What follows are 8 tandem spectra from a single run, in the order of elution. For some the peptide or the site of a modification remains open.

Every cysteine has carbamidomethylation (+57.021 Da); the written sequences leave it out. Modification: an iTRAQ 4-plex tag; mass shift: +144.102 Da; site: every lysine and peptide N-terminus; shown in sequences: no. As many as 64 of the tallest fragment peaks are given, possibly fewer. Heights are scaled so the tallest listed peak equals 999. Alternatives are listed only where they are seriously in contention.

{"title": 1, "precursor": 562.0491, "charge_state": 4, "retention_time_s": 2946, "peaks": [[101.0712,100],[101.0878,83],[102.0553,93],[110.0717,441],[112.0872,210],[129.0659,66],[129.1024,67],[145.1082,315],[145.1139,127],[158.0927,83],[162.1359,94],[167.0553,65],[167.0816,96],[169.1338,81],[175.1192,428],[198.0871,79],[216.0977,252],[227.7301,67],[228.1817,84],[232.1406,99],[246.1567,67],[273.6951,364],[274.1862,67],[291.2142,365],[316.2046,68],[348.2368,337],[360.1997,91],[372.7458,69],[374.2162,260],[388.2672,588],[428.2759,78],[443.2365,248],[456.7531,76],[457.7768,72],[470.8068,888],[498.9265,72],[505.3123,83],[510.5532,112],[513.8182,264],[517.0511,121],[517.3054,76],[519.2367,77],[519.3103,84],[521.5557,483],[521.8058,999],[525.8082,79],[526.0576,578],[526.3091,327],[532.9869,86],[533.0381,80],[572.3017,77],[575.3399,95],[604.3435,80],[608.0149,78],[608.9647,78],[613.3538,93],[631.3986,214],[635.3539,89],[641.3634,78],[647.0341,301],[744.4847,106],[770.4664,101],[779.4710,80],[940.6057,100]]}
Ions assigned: 291.2142 = y1+ +K, 388.2672 = y2+ +P, 631.3986 = y4+ +SR, 316.2046 = y4++, 744.4847 = y5+ +I, 372.7458 = y5++, 940.6057 = y7+ +PV, 470.8068 = y7++, 246.1567 = b1+ +T, 360.1997 = b2+ +N, 274.1862 = y1-NH3+, 505.3123 = y8-H3PO4++, 770.4664 = y12-H3PO4++, 443.2365 = b3-H2O+, 112.0872 = immonium R-NH3, 145.1082 = whole tag
Peptide: TNTM(ox)NGSKS(ph)PVISRPK, probability 0.50; TNT(ph)M(ox)NGSKSPVISRPK, probability 0.40; TNTM(ox)NGS(ph)KSPVISRPK, probability 0.05
Localization is not certain.

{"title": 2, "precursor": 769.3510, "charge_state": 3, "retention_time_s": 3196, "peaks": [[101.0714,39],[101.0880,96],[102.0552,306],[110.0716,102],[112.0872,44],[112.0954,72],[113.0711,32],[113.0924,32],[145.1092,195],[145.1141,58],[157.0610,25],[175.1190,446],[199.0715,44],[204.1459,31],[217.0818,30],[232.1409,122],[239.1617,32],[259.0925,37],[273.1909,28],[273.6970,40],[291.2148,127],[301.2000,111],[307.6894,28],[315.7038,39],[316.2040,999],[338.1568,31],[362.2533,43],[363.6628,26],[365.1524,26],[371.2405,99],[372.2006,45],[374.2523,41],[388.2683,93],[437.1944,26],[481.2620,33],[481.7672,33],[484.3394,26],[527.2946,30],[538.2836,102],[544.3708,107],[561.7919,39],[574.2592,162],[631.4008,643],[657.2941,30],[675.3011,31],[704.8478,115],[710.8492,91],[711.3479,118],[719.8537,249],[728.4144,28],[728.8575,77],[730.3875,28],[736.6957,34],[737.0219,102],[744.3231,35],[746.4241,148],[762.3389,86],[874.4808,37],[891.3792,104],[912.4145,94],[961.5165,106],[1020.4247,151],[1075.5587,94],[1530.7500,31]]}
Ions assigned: 175.1190 = y1+ +R, 544.3708 = y3+ +PK, 631.4008 = y4+ +S, 316.2040 = y4++, 746.4241 = y5+ +D, 874.4808 = y6+ +Q, 961.5165 = y7+ +S, 481.2620 = y7++, 1075.5587 = y8+ +N, 538.2836 = y8++, 232.1409 = b1+ +S, 307.6894 = y4-NH3++, 728.4144 = y5-H2O+, 372.2006 = b3-H3PO4+, 574.2592 = b5-H3PO4+, 675.3011 = b6-H3PO4+, 762.3389 = b7-H3PO4+, 891.3792 = b8-H3PO4+, 1020.4247 = b9-H3PO4+, 204.1459 = a1+, 736.6957 = parent-H3PO4+++, 199.0715 = internal DT-H2O, 217.0818 = internal DT, 259.0925 = internal EE, 101.0714 = immonium Q, 102.0552 = immonium E, 112.0872 = immonium R-NH3, 145.1092 = whole tag, 481.7672 = y7++ iso1
Peptide: SAS(ph)SDTSEELNSQDSPKR, probability 0.65; SASS(ph)DTSEELNSQDSPKR, probability 0.20; SASSDT(ph)SEELNSQDSPKR, probability 0.05
Localization is not certain.

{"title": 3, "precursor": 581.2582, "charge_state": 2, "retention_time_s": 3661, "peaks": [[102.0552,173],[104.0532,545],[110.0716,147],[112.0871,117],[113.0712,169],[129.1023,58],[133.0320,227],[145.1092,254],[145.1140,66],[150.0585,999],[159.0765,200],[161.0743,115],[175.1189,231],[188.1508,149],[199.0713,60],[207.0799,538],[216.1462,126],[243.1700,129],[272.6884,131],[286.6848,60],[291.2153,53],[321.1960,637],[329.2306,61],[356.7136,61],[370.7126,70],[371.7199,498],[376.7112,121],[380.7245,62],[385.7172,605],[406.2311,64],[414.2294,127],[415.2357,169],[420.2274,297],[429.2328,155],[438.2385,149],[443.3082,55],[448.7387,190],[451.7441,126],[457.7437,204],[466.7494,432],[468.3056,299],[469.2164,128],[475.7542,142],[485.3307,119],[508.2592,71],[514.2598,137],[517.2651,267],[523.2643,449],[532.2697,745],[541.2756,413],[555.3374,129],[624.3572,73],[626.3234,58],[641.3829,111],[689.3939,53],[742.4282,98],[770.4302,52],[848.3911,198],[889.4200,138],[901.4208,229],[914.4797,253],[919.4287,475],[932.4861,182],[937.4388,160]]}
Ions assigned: 150.0585 = y1+ +M, 207.0799 = y2+ +G, 216.1462 = b1+ +A, 329.2306 = b2+ +L, 485.3307 = b3+ +R, 286.6848 = b4++ +S, 848.3911 = y8-H3PO4+, 468.3056 = b3-NH3+, 555.3374 = b4-NH3+, 641.3829 = b5-H3PO4+, 321.1960 = b5-H3PO4++, 770.4302 = b6-H3PO4+, 385.7172 = b6-H3PO4++, 429.2328 = b7-H3PO4++, 469.2164 = b7-H2O++, 914.4797 = b8-H3PO4+, 457.7437 = b8-H3PO4++, 188.1508 = a1+, 532.2697 = parent-H3PO4++, 102.0552 = immonium E, 104.0532 = immonium M, 112.0871 = immonium R-NH3, 145.1092 = whole tag
Peptide: ALRSS(ph)ESGM, probability 0.98
Formula: C40[13C]3H77N13[15N]O19PS
Backbone bonds with an ion: 6 of 8

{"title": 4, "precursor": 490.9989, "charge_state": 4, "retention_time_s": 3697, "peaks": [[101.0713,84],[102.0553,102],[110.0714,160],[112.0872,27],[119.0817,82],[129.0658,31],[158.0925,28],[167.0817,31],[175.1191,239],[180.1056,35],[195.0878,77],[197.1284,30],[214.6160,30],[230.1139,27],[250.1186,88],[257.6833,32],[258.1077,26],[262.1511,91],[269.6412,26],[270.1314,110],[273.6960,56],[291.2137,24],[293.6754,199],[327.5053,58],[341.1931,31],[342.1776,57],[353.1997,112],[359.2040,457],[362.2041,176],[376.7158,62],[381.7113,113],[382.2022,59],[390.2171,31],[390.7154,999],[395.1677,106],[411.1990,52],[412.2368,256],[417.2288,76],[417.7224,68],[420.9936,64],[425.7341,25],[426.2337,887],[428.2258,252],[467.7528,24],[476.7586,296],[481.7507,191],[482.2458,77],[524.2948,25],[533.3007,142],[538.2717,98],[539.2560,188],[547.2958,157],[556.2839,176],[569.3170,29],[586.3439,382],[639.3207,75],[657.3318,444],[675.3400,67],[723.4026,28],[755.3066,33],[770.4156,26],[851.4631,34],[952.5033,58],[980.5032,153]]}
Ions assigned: 175.1191 = y1+ +R, 262.1511 = y2+ +S, 359.2040 = y3+ +P, 180.1056 = y3++, 755.3066 = y6+ +TQS(ph), 586.3439 = b4+, 293.6754 = b4++, 723.4026 = b5+ +H, 362.2041 = b5++, 390.7154 = b6++ +G, 851.4631 = b7+ +A, 426.2337 = b7++, 980.5032 = b8+ +E, 327.5053 = b8+++, 547.2958 = b9++ +I, 158.0925 = y1-NH3+, 341.1931 = y3-H2O+, 342.1776 = y3-NH3+, 428.2258 = y4-H3PO4+, 214.6160 = y4-H3PO4++, 556.2839 = y5-H3PO4+, 657.3318 = y6-H3PO4+, 770.4156 = y7-H3PO4+, 569.3170 = b4-NH3+, 353.1997 = b5-H2O++, 381.7113 = b6-H2O++, 382.2022 = b6-NH3++, 417.2288 = b7-H2O++, 417.7224 = b7-NH3++, 481.7507 = b8-H2O++, 482.2458 = b8-NH3++, 952.5033 = a8+, 129.0658 = internal GA, 195.0878 = internal HG, 230.1139 = internal TQ, 258.1077 = internal GAE, 395.1677 = internal HGAE, 101.0713 = immonium Q, 102.0553 = immonium E, 110.0714 = immonium H, 112.0872 = immonium R-NH3
Peptide: ARVDHGAEIITQS(ph)PSR, probability 0.99
Formula: C76[13C]3H134N26[15N]O29P
Backbone bonds with an ion: 10 of 15

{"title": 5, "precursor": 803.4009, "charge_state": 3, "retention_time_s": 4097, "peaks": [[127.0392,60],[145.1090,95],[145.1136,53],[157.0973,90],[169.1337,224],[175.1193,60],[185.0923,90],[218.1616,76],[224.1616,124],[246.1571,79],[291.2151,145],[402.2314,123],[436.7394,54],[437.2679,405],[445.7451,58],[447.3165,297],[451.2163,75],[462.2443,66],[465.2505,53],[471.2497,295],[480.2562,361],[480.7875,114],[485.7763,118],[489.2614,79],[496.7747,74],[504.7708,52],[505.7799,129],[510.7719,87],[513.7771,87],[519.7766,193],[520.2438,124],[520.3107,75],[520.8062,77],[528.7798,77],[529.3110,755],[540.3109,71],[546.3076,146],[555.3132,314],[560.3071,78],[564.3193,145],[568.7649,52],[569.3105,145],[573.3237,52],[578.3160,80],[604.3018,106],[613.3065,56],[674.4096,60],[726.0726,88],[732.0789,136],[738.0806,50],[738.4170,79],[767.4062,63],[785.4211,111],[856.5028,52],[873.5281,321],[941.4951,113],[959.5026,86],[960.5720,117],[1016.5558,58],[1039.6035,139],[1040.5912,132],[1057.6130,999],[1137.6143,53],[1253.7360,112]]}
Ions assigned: 291.2151 = y1+ +K, 447.3165 = y2+ +R, 224.1616 = y2++, 873.5281 = y6+, 437.2679 = y6++, 480.7875 = y7++ +S, 1057.6130 = y8+ +P, 529.3110 = y8++, 1253.7360 = y10+ +PV, 246.1571 = b1+ +T, 451.2163 = b5++, 856.5028 = y6-NH3+, 1039.6035 = y8-H2O+, 1040.5912 = y8-NH3+, 674.4096 = b4-H3PO4+, 402.2314 = b5-H3PO4++, 445.7451 = b6-H3PO4++, 218.1616 = a1+, 157.0973 = internal PS-CO, 185.0923 = internal PS, 145.1090 = whole tag
Peptide: TS(ph)SKESS(ph)PVPSPTLDRK, probability 0.45; TSS(ph)KESS(ph)PVPSPTLDRK, probability 0.40
Localization is not certain.

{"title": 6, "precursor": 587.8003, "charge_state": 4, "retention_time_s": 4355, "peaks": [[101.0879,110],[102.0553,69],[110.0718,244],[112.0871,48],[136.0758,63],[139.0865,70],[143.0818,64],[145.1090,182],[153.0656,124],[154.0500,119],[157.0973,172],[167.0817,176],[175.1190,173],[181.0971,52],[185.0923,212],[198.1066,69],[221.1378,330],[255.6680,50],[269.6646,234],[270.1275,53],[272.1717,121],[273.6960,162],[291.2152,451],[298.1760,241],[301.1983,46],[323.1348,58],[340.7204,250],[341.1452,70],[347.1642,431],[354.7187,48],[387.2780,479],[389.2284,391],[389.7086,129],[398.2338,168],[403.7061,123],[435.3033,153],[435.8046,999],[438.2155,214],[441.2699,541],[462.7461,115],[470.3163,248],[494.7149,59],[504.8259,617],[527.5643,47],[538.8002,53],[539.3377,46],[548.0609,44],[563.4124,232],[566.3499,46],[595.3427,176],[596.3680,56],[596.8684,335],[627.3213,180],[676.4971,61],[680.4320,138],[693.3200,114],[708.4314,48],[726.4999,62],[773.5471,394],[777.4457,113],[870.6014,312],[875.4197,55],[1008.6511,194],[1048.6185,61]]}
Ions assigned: 291.2152 = y1+ +K, 563.4124 = y2+ +K, 676.4971 = y3+ +I, 773.5471 = y4+ +P, 387.2780 = y4++, 870.6014 = y5+ +P, 435.8046 = y5++, 270.1275 = b3++ +RAS(ph), 693.3200 = b5+ +PG, 347.1642 = b5++, 403.7061 = b6++ +L, 273.6960 = y2-NH3++, 470.3163 = y6-H3PO4++, 441.2699 = b3-H3PO4+, 221.1378 = b3-H3PO4++, 269.6646 = b4-H3PO4++, 595.3427 = b5-H3PO4+, 298.1760 = b5-H3PO4++, 708.4314 = b6-H3PO4+, 354.7187 = b6-H3PO4++, 875.4197 = b7-H2O+, 398.2338 = b7-H3PO4++, 438.2155 = b7-H2O++, 157.0973 = internal PS-CO, 167.0817 = internal PS-H2O, 185.0923 = internal PS, 112.0871 = immonium R-NH3, 145.1090 = whole tag
Peptide: RAS(ph)PGLSM(ox)PSSS(ph)PPIKK, probability 0.55; RAS(ph)PGLS(ph)M(ox)PSSSPPIKK, probability 0.40
Localization is not certain.

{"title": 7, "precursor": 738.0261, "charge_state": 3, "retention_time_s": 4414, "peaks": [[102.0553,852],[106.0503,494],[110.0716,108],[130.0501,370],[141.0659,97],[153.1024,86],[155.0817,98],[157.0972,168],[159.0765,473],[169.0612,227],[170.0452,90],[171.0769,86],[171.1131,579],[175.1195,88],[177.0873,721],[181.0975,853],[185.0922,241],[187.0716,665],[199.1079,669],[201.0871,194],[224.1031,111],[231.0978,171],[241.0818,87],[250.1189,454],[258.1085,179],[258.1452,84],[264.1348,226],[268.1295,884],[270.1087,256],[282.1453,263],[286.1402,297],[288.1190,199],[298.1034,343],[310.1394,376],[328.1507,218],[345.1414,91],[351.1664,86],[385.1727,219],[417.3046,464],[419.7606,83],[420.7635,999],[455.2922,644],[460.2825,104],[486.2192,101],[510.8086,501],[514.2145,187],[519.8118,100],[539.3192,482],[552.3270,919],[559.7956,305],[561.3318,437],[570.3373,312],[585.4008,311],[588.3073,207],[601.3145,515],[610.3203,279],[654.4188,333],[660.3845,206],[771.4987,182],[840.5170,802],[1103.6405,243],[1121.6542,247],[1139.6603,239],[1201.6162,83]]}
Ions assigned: 106.0503 = y1+ +S, 177.0873 = y2+ +A, 417.3046 = b1+ +K, 585.4008 = b3+ +PA, 771.4987 = b5+ +SV, 159.0765 = y2-H2O+, 288.1190 = y3-H2O+, 345.1414 = y4-H2O+, 654.4188 = b4-H2O+, 840.5170 = b6-H3PO4+, 420.7635 = b6-H3PO4++, 519.8118 = b8-H3PO4++, 559.7956 = b8-H2O++, 1139.6603 = b9-H3PO4+, 570.3373 = b9-H3PO4++, 610.3203 = b9-H2O++, 258.1085 = internal GEA, 258.1452 = internal ASV, 268.1295 = internal PTS-H2O, 286.1402 = internal PTS, 310.1394 = internal PTE-H2O, 328.1507 = internal PTE, 385.1727 = internal PTEG, 514.2145 = internal PTEGE, 102.0553 = immonium E
Peptide: KPASVS(ph)PTTPTSPTEGEAS, probability 0.90
Formula: C85[13C]6H151N22[15N]2O37P
Backbone bonds with an ion: 5 of 18

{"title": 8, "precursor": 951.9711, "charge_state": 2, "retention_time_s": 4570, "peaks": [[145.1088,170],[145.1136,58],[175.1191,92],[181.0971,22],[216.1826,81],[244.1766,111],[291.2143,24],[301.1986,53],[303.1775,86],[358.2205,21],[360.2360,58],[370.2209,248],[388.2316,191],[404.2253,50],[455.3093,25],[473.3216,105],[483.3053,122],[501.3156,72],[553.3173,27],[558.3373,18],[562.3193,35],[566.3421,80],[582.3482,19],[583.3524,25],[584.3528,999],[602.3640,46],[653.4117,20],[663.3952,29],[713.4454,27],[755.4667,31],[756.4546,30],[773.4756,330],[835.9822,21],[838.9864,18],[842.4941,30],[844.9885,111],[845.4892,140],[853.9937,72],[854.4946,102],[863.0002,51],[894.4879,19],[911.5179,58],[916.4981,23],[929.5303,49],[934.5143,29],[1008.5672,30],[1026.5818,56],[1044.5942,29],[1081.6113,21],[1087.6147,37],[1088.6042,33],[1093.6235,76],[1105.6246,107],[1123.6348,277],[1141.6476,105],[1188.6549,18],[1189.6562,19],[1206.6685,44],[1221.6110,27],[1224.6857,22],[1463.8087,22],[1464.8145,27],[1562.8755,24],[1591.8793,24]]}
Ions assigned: 175.1191 = y1+ +R, 303.1775 = y2+ +Q, 404.2253 = y3+ +T, 773.4756 = y5+ +PK, 1221.6110 = y9+, 244.1766 = b1+ +V, 301.1986 = b2+ +G, 388.2316 = b3+ +S, 501.3156 = b4+ +L, 755.4667 = y5-H2O+, 756.4546 = y5-NH3+, 842.4941 = y6-H3PO4+, 929.5303 = y7-H3PO4+, 1026.5818 = y8-H3PO4+, 1123.6348 = y9-H3PO4+, 562.3193 = y9-H3PO4++, 370.2209 = b3-H2O+, 483.3053 = b4-H2O+, 584.3528 = b5-H3PO4+, 216.1826 = a1+, 360.2360 = a3+, 473.3216 = a4+, 145.1088 = whole tag
Peptide: VGSLT(ph)PPSS(ph)PKTQR, probability 0.90; VGS(ph)LTPPSS(ph)PKTQR, probability 0.05
Localization is not certain.
Formula: C70[13C]6H133N21[15N]2O29P2
Backbone bonds with an ion: 9 of 13

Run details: Sampled organism(s): Mus musculus. The sample: material: primary astrocytes; extract: singly phosphorylated peptides; fraction: 2. Proteins were subjected to digestion with trypsin. Mass spectrometer used: Q Exactive.